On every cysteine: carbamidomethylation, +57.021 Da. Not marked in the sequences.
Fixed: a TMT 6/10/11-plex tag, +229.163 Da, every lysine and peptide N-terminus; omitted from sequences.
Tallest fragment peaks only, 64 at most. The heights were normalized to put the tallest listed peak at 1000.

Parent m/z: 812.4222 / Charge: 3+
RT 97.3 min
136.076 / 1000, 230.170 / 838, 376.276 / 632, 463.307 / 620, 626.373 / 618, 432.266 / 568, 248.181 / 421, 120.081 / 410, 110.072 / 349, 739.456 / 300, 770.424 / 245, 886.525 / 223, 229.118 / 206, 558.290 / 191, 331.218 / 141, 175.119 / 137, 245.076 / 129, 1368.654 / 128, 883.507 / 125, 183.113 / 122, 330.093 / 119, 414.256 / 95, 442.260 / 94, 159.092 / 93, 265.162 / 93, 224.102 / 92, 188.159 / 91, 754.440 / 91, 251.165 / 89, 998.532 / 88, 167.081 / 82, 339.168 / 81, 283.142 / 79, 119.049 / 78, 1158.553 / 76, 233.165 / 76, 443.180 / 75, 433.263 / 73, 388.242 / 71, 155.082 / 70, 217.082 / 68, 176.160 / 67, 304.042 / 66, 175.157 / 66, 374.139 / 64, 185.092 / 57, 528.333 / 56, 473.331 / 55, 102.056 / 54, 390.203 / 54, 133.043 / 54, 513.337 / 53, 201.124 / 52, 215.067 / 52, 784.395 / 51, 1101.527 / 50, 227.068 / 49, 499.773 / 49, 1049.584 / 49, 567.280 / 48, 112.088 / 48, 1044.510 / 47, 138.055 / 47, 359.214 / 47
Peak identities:
y1 376.276
y2 463.307
y3 626.373
y4 739.456
y5 886.525
y6 1049.584
b1 331.218
b2 432.266
b5 770.424
b6 883.507
b7 998.532
y16-NH3++ 1044.510
b2-H2O 414.256
b11-H2O 1368.654
LD-CO internal 201.124
DE-CO internal 217.082
DE-H2O internal 227.068
LD internal 229.118
DE internal 245.076
PP(+15.99)Q internal 339.168
PP(+15.99)QLD internal 567.280
Imm-E 102.056
Imm-F 120.081
Imm-Y 136.076
tag ion 230.170
ID: TTPP(+15.99)QLDEDGSYFLYSK
Estimated confidence: 50%
Runners-up: TTP(+15.99)PQLDEDGSYFLYSK (20%)
The doubt is over which residue is modified.
Measured neutral mass: 2434.245 Da

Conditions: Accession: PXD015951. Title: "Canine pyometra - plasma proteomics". This one is from Canis lupus familiaris. Sample conditions: material: blood plasma. Digestion of the proteins employed trypsin. Note that the instrument was Q Exactive Plus.